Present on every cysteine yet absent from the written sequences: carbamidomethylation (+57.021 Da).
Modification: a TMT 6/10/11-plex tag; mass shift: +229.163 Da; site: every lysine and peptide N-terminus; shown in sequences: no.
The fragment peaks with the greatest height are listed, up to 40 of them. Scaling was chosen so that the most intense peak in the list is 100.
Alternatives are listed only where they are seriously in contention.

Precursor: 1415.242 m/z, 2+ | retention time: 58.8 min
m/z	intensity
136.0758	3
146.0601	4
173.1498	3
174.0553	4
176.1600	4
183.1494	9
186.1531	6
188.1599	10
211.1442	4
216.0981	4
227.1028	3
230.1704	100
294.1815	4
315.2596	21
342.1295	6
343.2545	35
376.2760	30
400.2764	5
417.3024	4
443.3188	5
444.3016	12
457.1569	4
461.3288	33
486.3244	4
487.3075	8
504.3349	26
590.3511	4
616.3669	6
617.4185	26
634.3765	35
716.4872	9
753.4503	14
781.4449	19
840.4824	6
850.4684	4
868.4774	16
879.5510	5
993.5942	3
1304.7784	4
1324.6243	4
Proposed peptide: LTW[+3.9949]FSPEDDGGSPITNYVIQK
Match confidence: 0.90
Other contenders: none found
Modified residues: oxidation to kynurenine on W3 | Molecular formula: C123[13C]8H199N27[15N]2O40 | Calculated monoisotopic mass: 2828.4638 Da | Intensity explained: 83% | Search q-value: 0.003 | Protein match: Titin (Ttn, A2ASS6) | Location: 18424-18444 | Organism: Mus musculus | Measured neutral mass: 2828.469 Da
Fragment matches: 230.17 intact tag, 634.38 b3, 343.25 b1, 376.28 y1, 504.33 y2, 617.42 y3, 315.26 a1, 781.44 b4, 868.48 b5, 753.45 a4, 444.30 b2, 183.15 internal PI-CO, 716.49 y4, 487.31 y2-NH3, 840.48 a5, 616.37 b3-H2O, 342.13 internal PED, 879.55 y5, 486.32 y2-H2O, 211.14 internal PI, 457.16 internal PEDD, 850.47 b5-H2O, 1324.62 b9, 216.10 internal TN, 1304.78 y9, 136.08 Y immonium, 227.10 internal PE, 993.59 y6

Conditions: Organism of origin: Mus musculus. Sample conditions: strain: C57BL/6 background; material: tibialis anterior muscle; health: mixed: healthy and Duchenne muscular dystrophy models; multiplexed genotypes: wild type, mdx, mdx52 (3 mice each); fraction: IEF fraction 18. The digest was prepared with trypsin. Note that the data were acquired on Q Exactive with HCD fragmentation.